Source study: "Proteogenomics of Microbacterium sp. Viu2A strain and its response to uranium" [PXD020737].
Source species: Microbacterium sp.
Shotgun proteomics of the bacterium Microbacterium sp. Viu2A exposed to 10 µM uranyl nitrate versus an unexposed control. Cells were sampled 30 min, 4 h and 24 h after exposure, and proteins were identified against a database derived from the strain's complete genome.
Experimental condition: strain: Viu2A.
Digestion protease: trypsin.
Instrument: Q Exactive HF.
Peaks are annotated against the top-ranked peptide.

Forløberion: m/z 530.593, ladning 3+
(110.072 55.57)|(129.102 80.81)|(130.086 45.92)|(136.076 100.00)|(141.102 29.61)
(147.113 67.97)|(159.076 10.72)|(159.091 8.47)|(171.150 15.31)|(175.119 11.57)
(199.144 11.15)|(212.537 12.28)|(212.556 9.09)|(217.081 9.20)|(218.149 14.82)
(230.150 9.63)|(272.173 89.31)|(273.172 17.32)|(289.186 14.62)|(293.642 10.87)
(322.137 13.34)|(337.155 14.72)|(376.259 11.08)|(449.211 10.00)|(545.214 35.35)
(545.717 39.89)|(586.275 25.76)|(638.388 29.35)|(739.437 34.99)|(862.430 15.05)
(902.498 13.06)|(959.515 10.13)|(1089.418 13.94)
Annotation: 110.072 Imm-H, 129.102 y1-H2O, 130.086 y1-NH3, 136.076 Imm-Y, 147.113 y1, 217.081 int SE, 218.149 y2, 289.186 y3, 293.642 b4++, 337.155 b5++, 449.211 b3, 545.214 b9++, 545.717 b9++ isotope, 586.275 b4, 1089.418 b9
Best match: REYHSEGDDIVAAK (90%)
Modified residues: none; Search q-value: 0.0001; Protein match: Triosephosphate isomerase (tpiA, A0AAJ5VDT3)